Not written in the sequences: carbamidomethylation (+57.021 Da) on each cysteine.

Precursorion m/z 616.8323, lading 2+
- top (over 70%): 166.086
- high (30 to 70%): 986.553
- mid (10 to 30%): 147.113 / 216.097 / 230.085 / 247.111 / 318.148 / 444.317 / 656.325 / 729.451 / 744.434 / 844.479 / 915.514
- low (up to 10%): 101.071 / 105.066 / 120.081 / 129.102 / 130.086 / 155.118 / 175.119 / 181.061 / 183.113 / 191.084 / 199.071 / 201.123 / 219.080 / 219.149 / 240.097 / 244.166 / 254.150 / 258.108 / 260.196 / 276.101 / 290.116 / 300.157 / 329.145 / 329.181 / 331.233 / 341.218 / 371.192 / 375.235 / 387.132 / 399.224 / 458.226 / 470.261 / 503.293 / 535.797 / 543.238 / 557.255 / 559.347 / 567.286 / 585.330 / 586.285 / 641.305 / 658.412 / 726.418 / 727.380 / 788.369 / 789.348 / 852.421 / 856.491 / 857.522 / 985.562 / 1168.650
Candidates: {"VM[+15.9949]AADAVDLAIK": "secure, 99%"}
PTMs: oxidation on M2
Chemical formula: C53H93N13O18S
Mass error: +1.5 ppm
Intensity explained: 43%
Bonds covered: 10 of 11
Source protein: Glycerol-3-phosphate dehydrogenase (Gpo3, Q8MR87)
Protein's organism: Drosophila melanogaster
Measured neutral mass: 1231.650 Da
Labelled peaks: y1-H2O = 129.102, y1-NH3 = 130.086, y1 = 147.113, b2-CH4SO = 183.113, b2 = 247.111, b3-CH4SO = 254.150, internal AAD = 258.108, y2 = 260.196, internal M[+15.9949]AA = 290.116, internal DLA = 300.157, b3 = 318.148, internal AADA = 329.145, y3 = 331.233, internal AVDL = 399.224, y4 = 444.317, y5 = 559.347, y6 = 658.412, y7 = 729.451, b8 = 789.348, y8 = 844.479, y9 = 915.514, y10 = 986.553

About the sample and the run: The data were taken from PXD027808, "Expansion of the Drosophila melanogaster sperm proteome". In terms of species, the sample is from Drosophila melanogaster. Recorded for this sample: strain: w1118; material: sperm from seminal vesicles; time: 7 days old; medium: cornmeal medium. Enzyme used for proteolysis: trypsin. Spectra from Q Exactive.